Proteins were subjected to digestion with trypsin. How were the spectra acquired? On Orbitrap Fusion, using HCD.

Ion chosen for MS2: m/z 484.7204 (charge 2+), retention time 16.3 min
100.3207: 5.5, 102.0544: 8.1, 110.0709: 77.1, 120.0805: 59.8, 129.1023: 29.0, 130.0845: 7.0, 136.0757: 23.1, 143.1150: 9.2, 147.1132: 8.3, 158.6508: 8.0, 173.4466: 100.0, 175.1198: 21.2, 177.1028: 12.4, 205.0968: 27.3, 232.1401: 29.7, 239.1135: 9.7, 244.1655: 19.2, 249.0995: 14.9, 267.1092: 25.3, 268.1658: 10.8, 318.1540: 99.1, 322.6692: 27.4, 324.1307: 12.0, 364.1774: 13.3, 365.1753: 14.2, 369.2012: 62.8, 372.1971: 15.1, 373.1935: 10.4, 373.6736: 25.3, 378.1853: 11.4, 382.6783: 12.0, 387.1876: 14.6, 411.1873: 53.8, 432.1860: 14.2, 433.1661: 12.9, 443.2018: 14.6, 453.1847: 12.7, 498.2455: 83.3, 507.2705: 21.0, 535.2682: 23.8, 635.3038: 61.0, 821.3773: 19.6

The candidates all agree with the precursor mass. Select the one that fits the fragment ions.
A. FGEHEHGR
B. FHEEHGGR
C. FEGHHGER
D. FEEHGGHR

Best fit: A

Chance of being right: 99%
Matched peaks:
102.05,Imm-E
110.07,Imm-H
120.08,Imm-F
175.12,y(1)
177.10,a(2)
205.10,b(2)
232.14,y(2)
239.11,internal EH-CO
249.10,internal EH-H2O
267.11,internal EH
318.15,y(5)++
324.13,internal GEH
369.20,y(3)
373.67,y(6)-H2O++
382.68,y(6)++
411.19,y(7)++
453.18,b(4)-H2O
498.25,y(4)
635.30,y(5)
821.38,y(7)